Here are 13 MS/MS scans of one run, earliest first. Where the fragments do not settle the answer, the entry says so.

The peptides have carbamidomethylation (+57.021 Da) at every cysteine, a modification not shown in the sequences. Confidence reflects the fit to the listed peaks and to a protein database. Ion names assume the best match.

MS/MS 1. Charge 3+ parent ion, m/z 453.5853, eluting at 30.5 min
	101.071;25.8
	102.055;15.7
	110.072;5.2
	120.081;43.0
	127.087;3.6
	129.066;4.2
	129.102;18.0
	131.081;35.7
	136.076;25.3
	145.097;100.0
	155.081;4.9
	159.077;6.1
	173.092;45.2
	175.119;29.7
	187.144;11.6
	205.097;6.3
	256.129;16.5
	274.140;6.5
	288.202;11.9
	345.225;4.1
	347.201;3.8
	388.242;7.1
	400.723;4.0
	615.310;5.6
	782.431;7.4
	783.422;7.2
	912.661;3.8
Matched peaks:
145.097: a2
155.081: b2-H2O
173.092: b2
175.119: y1
256.129: b3-H2O
274.140: b3
388.242: y3
400.723: y7²⁺
782.431: y7-H2O
Plausible peptides:
  TATATLPSLDGRR [fairly confident, 90%]

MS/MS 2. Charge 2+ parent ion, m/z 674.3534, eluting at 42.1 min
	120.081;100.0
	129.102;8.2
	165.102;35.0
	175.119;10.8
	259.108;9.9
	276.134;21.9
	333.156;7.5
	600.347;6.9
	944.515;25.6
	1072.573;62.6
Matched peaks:
120.081: immonium F
175.119: y1
259.108: b2-NH3
276.134: b2
333.156: b3
600.347: y5
944.515: y9
1072.573: y11
Plausible peptides:
  FQGAGSSLINPTR [fairly confident, 90%]

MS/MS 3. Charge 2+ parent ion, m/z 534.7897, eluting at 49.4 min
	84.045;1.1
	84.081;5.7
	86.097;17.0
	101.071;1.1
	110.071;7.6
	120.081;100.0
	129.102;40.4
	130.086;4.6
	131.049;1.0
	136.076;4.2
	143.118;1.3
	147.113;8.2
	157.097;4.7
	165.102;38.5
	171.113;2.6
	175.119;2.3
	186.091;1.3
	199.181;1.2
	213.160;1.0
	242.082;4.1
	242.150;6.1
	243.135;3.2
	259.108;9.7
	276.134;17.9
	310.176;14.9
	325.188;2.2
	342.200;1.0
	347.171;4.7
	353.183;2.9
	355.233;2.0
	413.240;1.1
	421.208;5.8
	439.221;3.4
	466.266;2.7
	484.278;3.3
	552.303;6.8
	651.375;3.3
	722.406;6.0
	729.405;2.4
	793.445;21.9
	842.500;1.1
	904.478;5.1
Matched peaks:
84.045: immonium E-H2O
84.081: immonium K-NH3
86.097: immonium L/I
101.071: immonium Q
120.081: immonium F
129.102: y1-H2O
130.086: y1-NH3
136.076: immonium Y
143.118: int(AV-CO)
147.113: y1
171.113: int(AV)
213.160: int(VL)
242.150: int(AAV)
243.135: int(LE)
259.108: b2-NH3
276.134: b2
310.176: y2
342.200: int(VLE)
347.171: b3
355.233: int(AAVL)
413.240: int(AVLE)
421.208: y3-H2O
439.221: y3
552.303: y4
651.375: y5
722.406: y6
793.445: y7
904.478: y8-NH3
Plausible peptides:
  FQAAVLEYK [confident, 99%]

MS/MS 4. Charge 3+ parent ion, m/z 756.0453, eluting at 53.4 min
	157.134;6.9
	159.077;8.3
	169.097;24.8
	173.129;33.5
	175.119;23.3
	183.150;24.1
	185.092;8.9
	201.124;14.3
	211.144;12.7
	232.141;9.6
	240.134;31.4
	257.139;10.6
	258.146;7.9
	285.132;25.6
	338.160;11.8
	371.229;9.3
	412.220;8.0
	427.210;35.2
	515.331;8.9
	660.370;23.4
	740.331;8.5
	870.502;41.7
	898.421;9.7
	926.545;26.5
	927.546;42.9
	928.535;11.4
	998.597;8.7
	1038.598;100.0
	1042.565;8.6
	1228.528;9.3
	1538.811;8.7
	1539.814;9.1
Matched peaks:
159.077: int(TG)
169.097: int(AP)
175.119: y1
183.150: int(PI-CO)
185.092: int(PS)
211.144: int(PI)
232.141: y2
240.134: int(AAP)
257.139: a2
285.132: b2
338.160: b3-H2O
427.210: b4
660.370: y6
740.331: b7
870.502: y8
1038.598: y10
1228.528: b13
Plausible peptides:
  HFAAPSETGGDGTPAPIIEVSGR [fairly confident, 90%]
Likely interfering peptide: VTGLVEKPAQEDAPSNLAVIGR (3+, m/z 755.41): b2 201.124, b3 258.146, b4 371.229, y5 515.331, y9 926.545

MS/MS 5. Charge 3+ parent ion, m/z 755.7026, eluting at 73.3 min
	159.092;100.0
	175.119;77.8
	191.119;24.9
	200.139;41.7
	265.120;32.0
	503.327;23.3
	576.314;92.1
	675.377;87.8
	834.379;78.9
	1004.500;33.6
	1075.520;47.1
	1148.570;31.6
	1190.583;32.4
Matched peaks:
159.092: immonium W
175.119: y1
200.139: a2
576.314: y5
675.377: y6
834.379: b7
1004.500: y9
1075.520: b9
1190.583: y10
Plausible peptides:
  NIGRDYDLQWDDVVAQTTR [fairly confident, 90%]

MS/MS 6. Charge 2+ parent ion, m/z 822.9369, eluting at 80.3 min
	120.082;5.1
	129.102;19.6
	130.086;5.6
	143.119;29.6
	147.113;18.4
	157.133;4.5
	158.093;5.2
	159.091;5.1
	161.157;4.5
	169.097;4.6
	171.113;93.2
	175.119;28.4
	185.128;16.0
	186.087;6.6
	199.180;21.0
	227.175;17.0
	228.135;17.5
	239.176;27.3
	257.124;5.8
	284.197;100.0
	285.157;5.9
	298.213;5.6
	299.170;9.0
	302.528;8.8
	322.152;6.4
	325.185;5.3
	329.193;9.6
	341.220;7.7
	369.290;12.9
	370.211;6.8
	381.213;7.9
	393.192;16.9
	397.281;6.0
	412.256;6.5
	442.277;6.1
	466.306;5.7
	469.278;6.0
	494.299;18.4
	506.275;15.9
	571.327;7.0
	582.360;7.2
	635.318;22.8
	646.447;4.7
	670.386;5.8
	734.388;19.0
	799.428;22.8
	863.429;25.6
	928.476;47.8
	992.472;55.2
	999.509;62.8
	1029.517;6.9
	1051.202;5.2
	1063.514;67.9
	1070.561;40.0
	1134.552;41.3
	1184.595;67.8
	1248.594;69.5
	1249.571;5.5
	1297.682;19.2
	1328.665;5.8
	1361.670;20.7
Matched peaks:
143.119: a2
157.133: int(AL-CO)
158.093: y1-NH3
171.113: b2
175.119: y1
185.128: int(AL)
186.087: int(NA)
199.180: int(LL-CO)
227.175: int(LL)
228.135: int(LN)
257.124: int(NAA)
284.197: b3
298.213: int(ALL)
299.170: int(LNA)
322.152: y2
329.193: y3-CH4SO
341.220: int(LLN)
369.290: a4
370.211: int(LNAA)
393.192: y3
397.281: b4
412.256: int(ALLN)
442.277: y4-CH4SO
494.299: b5-NH3
506.275: y4
582.360: b6
635.318: y5
670.386: y6-CH4SO
734.388: y6
799.428: y7-CH4SO
863.429: y7
928.476: y8-CH4SO
992.472: y8
999.509: y9-CH4SO
1063.514: y9
1134.552: y10
1184.595: y11-CH4SO
1248.594: y11
1297.682: y12-CH4SO
1361.670: y12
Plausible peptides:
  VALLNAAEEVELAM(+15.99)R [confident, 99%]

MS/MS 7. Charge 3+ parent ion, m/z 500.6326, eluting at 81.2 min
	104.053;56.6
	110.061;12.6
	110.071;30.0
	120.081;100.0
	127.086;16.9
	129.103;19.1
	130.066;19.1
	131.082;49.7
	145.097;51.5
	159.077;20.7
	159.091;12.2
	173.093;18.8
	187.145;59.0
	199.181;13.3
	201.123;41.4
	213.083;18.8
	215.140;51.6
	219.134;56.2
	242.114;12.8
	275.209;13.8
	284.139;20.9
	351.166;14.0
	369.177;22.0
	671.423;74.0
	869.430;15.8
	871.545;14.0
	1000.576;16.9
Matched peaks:
129.103: y1-H2O
145.097: a2
159.091: immonium W
173.093: b2
275.209: y2
671.423: y5
871.545: y7
Plausible peptides:
  ATTLIESLPWLKK [fairly confident, 90%]

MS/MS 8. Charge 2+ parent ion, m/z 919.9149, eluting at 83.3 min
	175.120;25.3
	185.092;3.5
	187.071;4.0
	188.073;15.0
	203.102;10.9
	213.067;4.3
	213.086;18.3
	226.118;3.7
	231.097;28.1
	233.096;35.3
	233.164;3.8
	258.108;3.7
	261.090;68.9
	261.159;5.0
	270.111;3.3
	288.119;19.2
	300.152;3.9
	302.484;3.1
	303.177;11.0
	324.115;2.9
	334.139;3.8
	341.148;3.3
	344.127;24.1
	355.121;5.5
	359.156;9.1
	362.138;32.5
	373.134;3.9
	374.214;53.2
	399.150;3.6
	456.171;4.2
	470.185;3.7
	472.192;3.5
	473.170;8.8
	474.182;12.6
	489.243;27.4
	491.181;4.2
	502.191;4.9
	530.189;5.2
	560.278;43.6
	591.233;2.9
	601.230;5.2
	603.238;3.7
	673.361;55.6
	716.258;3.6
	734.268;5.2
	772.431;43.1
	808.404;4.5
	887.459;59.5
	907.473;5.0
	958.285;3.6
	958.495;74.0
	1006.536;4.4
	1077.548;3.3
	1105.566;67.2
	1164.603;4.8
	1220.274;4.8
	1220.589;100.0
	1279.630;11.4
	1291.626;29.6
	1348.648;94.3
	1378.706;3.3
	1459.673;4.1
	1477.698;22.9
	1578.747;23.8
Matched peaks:
175.120: y1
187.071: int(EG)
203.102: int(ET-CO)
213.086: int(ET-H2O)
231.097: int(ET)
233.096: a2
258.108: int(EGA)
261.090: b2
270.111: int(TEG-H2O)
288.119: int(TEG)
303.177: y2
334.139: a3
344.127: b3-H2O
359.156: int(TEGA)
362.138: b3
373.134: int(EGAD)
374.214: y3
473.170: b4-H2O
489.243: y4
491.181: b4
530.189: b5-H2O
560.278: y5
601.230: b6-H2O
673.361: y6
716.258: b7-H2O
734.268: b7
772.431: y7
887.459: y8
958.495: y9
1105.566: y10
1220.589: y11
1291.626: y12
1348.648: y13
1459.673: y14-H2O
1477.698: y14
1578.747: y15
Plausible peptides:
  METEGADFADVLADAQR [confident, 99%]

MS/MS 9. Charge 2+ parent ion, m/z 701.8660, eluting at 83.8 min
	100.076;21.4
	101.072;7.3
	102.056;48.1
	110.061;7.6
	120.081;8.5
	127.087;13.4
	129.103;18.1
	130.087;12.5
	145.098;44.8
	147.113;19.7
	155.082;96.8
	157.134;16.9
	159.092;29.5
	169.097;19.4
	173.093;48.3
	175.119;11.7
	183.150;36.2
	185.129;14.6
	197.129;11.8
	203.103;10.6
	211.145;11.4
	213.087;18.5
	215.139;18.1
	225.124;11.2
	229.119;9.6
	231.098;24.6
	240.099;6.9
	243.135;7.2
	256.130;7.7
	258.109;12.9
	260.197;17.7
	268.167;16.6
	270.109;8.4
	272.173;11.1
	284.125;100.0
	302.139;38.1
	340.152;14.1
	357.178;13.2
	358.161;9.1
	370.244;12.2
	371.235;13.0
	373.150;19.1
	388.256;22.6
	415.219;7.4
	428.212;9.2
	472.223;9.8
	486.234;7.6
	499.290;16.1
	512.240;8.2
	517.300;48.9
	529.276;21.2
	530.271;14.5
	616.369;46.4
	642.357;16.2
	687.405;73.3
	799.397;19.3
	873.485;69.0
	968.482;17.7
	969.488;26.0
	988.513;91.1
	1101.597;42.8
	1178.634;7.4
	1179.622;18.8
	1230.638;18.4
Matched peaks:
101.072: immonium Q
102.056: immonium E
129.103: y1-H2O
130.087: y1-NH3
145.098: a2
147.113: y1
155.082: b2-H2O
159.092: immonium W
173.093: b2
203.103: int(TE-CO)
213.087: int(TE-H2O)
215.139: int(EL-CO)
225.124: int(EL-H2O)
229.119: int(LD)
231.098: int(TE)
240.099: int(EQ-H2O)
243.135: int(EL)
258.109: int(EQ)
260.197: y2
284.125: b3-H2O
302.139: b3
340.152: int(ELD-H2O)
357.178: int(VEQ)
358.161: int(ELD)
370.244: y3-H2O
373.150: int(DWA)
388.256: y3
415.219: b4
428.212: int(AVEQ)
472.223: int(DWAV)
486.234: int(LDWA)
499.290: y4-H2O
512.240: b5-H2O
517.300: y4
616.369: y5
687.405: y6
873.485: y7
988.513: y8
1101.597: y9
1230.638: y10
Plausible peptides:
  ATELDWAVEQLK [fairly confident, 90%]
  ATEIDWAVEQLK [doubtful, 5%]
I/L variants: identical fragment masses.

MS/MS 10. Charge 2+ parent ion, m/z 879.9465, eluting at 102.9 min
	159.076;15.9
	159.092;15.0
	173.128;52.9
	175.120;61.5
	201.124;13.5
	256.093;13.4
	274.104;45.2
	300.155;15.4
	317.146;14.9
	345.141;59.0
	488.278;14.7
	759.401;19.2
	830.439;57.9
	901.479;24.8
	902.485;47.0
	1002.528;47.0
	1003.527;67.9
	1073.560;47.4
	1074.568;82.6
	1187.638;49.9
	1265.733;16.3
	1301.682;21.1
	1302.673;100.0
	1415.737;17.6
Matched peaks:
159.076: b2
175.120: y1
256.093: b3-H2O
274.104: b3
300.155: int(DAI)
317.146: a4
345.141: b4
488.278: y4
759.401: y7
830.439: y8
901.479: y9
1002.528: y10
1073.560: y11
1301.682: y13
Plausible peptides:
  GTDAIDLATAAAAEAIER [confident, 99%]

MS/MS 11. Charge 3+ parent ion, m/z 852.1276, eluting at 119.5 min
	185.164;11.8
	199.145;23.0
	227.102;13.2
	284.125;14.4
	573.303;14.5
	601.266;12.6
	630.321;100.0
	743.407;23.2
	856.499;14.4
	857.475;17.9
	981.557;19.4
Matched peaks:
199.145: b2
227.102: int(PE)
284.125: int(PEG)
573.303: y6
630.321: y7
743.407: y8
856.499: y9
981.557: b10
Plausible peptides:
  VVVDGVDLALPEGSFTVILGPNASGK [tentative, 60%]
  other [tentative, 40%]

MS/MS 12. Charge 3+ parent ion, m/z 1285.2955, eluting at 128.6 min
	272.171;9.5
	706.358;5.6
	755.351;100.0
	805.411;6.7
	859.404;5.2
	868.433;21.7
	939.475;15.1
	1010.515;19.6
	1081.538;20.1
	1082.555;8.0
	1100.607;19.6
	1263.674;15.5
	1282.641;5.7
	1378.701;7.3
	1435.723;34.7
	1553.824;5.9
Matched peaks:
272.171: y2
755.351: y6
868.433: y7
939.475: y8
1010.515: y9
1081.538: y10
1263.674: y12-H2O
1435.723: y14-H2O
Plausible peptides:
  GMLLDADDPDTHGVGSFFQNAIVTATVAAALPPECPR [tentative, 60%]
  other [tentative, 40%]

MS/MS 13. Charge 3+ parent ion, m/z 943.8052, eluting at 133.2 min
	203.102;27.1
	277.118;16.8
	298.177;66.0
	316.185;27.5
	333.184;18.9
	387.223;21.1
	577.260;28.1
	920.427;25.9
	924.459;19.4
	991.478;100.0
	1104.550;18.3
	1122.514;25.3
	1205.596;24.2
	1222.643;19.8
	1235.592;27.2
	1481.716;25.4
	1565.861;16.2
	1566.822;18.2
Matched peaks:
277.118: int(FE)
333.184: y3
577.260: y5
920.427: y8
991.478: y9
1104.550: y10
1122.514: b13
1205.596: y11
1235.592: b14
1481.716: y13
Plausible peptides:
  SGGHLDPGAASTAILFETLAETIEDSAR [fairly confident, 90%]

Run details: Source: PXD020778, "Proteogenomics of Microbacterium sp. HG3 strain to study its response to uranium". The sample was obtained from Microbacterium sp. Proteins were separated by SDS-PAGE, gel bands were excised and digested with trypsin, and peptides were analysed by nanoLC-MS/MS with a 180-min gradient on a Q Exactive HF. Sample details: strain: HG3. For digestion, trypsin was used. Analysis was carried out on Q Exactive HF.